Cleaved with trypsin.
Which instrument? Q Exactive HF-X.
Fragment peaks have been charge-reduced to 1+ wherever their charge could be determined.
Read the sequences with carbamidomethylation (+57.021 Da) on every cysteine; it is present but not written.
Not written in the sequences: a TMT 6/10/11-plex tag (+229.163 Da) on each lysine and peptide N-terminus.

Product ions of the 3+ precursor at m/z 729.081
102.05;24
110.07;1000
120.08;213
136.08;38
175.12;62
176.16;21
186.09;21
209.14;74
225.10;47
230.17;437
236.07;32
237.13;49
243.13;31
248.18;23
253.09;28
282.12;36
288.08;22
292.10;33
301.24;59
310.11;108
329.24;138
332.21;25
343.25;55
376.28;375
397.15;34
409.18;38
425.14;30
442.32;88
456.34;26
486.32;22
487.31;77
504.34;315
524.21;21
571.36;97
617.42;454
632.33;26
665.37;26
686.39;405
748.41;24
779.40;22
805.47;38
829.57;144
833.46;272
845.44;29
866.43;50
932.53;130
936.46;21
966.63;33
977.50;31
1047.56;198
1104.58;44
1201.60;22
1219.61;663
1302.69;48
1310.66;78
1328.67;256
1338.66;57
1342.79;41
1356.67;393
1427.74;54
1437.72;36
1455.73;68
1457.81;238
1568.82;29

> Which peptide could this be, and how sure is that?
- VLEDFVDGDHVILQK (very high)

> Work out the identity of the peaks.
102.05 [imm(E)], 110.07 [imm(H)], 120.08 [imm(F)], 209.14 [HV-CO internal], 225.10 [DH-CO internal], 230.17 [cleaved tag], 237.13 [HV internal], 243.13 [LE internal], 253.09 [DH internal], 288.08 [DGD internal], 301.24 [a1], 310.11 [GDH internal], 329.24 [b1], 376.28 [y1], 409.18 [GDHV internal], 425.14 [DGDH internal], 442.32 [b2], 486.32 [y2-H2O], 487.31 [y2-NH3], 504.34 [y2], 571.36 [b3], 617.42 [y3], 686.39 [b4], 805.47 [a5], 829.57 [y5], 833.46 [b5], 932.53 [b6], 966.63 [y6], 1047.56 [b7], 1104.58 [b8], 1201.60 [b9-H2O], 1219.61 [b9], 1328.67 [a10], 1338.66 [b10-H2O], 1356.67 [b10], 1427.74 [a11], 1437.72 [b11-H2O], 1455.73 [b11], 1568.82 [b12]

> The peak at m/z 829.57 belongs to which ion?
At m/z 829.57: y5, corresponding to the last 5 residues (VILQK), charge 1+.

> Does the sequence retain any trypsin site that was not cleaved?
Zero missed sites.